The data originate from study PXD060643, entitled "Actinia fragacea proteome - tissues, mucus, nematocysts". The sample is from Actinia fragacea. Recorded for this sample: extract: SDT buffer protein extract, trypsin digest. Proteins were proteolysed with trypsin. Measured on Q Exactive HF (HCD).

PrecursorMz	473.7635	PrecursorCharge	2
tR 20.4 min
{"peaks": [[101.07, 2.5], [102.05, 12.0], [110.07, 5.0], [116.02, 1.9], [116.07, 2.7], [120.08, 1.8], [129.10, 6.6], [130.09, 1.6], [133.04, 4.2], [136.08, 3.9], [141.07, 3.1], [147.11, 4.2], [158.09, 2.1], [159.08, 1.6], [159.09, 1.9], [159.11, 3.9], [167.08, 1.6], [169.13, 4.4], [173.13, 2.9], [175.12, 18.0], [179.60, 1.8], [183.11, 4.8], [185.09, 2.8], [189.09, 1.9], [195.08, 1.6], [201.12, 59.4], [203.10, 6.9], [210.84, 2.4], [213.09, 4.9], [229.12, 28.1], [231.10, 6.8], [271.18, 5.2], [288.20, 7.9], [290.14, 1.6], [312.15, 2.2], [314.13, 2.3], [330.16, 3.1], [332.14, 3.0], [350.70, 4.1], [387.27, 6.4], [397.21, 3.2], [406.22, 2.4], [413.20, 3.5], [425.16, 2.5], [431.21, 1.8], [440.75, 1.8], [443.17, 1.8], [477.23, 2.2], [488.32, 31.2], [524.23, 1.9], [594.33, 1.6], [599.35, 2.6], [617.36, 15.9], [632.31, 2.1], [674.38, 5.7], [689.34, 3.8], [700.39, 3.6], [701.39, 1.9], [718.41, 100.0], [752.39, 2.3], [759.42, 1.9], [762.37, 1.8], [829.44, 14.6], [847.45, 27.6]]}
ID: VETETVIR (99%)
Calculated monoisotopic mass: 945.5131 Da
Explained intensity: 77%
Bonds covered: 7 of 7
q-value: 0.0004
Protein match: Major antigen-like (LOC116302485, A0A6P8ILG1)
Protein positions: 2384-2391
Stretches of unproven order: none
Annotation:
ion	m/z
imm E	102.05
y1-NH3	158.09
y1	175.12
a2	201.12
int. ET-CO	203.10
int. ET-H2O	213.09
b2	229.12
int. ET	231.10
y2-NH3	271.18
y2	288.20
b3-H2O	312.15
int. TET-H2O	314.13
b3	330.16
int. TET	332.14
y6-H2O²⁺	350.70
y3	387.27
int. TETV	431.21
y4	488.32
y5-H2O	599.35
y5	617.36
y6-H2O	700.39
y6	718.41
y7-H2O	829.44
y7	847.45